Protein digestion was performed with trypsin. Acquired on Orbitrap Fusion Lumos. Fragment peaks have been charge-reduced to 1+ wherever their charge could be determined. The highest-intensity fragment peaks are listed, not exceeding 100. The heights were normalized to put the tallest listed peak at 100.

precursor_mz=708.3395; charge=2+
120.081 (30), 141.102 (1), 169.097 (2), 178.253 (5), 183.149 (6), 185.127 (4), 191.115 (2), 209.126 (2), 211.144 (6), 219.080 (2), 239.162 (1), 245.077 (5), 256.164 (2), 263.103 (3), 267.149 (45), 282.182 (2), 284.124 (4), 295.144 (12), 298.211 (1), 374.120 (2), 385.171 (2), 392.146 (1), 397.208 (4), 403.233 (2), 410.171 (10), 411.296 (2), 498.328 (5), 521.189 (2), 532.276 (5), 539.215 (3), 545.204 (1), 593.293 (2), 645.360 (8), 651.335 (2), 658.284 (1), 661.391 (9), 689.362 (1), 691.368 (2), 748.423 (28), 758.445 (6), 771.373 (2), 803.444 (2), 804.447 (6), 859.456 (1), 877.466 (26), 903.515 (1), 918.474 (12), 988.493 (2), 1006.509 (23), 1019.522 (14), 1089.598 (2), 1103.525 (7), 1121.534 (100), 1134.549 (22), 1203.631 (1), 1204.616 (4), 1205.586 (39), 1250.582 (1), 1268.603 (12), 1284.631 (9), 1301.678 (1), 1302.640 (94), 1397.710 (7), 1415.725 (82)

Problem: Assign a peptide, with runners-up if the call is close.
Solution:
#1 FFDEESYSLLR[Label:13C(6)15N(4)] (0.99)

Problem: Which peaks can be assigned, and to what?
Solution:
120.081 → imm F
185.127 → y1
245.077 → internal DE
263.103 → internal FD
267.149 → a2
295.144 → b2
298.211 → y2
374.120 → internal DEE
392.146 → internal FDE
410.171 → b3
411.296 → y3
498.328 → y4
521.189 → internal FDEE
539.215 → b4
661.391 → y5
748.423 → y6
859.456 → y7-H2O
877.466 → y7
988.493 → y8-H2O
1006.509 → y8
1103.525 → y9-H2O
1121.534 → y9
1250.582 → y10-H2O
1268.603 → y10

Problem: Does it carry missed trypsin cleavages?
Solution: The peptide contains none.

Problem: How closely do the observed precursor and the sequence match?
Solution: The calculated m/z equals 708.3395; accordingly, the error equals 0.0 ppm.

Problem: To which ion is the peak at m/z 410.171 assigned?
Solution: At m/z 410.171 the ion is b3, which denotes the first 3 residues (FFD), charge 1+.